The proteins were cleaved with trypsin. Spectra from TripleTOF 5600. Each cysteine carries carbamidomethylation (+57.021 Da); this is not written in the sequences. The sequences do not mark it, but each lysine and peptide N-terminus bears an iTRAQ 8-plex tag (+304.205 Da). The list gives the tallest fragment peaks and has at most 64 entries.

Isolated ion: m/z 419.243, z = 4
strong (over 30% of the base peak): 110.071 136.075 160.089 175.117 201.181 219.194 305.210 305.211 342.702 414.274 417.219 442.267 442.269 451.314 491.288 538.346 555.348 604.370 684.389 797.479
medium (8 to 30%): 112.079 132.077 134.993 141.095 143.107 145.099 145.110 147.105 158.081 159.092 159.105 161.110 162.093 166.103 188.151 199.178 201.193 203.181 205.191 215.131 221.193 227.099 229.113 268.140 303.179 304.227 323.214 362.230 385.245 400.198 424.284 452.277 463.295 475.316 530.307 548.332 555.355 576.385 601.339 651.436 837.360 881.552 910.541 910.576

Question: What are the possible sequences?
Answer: HLEIIYAINQR
Match probability: 0.99

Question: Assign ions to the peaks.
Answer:
y1 175.117
y2 303.179
y3 417.219
y4 530.307
y5 601.339
b1 442.269
b2 555.355
b3 684.389
b3 2+ 342.702
b4 797.479
y3-NH3 400.198
a1 414.274
Imm-H 110.071
Imm-Y 136.075
cleaved tag 305.211